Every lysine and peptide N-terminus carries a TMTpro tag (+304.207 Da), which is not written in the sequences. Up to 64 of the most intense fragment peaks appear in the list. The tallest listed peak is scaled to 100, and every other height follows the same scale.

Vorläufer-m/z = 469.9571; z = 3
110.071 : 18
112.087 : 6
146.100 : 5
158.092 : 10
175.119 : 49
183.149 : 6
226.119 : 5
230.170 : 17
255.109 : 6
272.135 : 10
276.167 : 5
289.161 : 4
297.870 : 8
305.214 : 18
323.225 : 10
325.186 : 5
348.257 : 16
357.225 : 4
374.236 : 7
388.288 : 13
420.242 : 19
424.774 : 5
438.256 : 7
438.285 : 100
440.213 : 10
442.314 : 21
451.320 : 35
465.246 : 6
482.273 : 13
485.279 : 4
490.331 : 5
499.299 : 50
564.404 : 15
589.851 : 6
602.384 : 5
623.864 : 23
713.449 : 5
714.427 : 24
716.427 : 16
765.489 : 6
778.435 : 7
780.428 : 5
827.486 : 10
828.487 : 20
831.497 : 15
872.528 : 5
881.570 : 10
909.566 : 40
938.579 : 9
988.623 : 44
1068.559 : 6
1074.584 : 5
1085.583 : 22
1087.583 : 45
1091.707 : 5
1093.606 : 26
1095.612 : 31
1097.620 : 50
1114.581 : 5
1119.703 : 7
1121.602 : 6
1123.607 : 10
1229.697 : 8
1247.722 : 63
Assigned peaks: 175.12 y1 | 289.16 y2 | 499.30 y4 | 988.62 y6 | 420.24 b1 | 909.57 b3 | 1119.70 b5 | 158.09 y1-NH3 | 272.14 y2-NH3 | 482.27 y4-NH3 | 881.57 a3 | 1091.71 a5 | 325.19 internal PLN | 112.09 immonium R-NH3 | 305.21 tag ion
Call: DGKPLNR (confidence 0.85); else something unlisted (confidence 0.15)
Calculated mass: 1406.8491 Da | Cleavages seen: 4 of 6 | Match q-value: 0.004 | From protein: Focadhesin (Focad, A2AKG8) | Organism: Mus musculus | Measured neutral mass: 1406.849 Da | Stretches of unproven order: G2-K3, P4-L5

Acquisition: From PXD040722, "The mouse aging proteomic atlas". Sample from Mus musculus. Enzyme: trypsin. For these measurements the instrument was Orbitrap Fusion Lumos.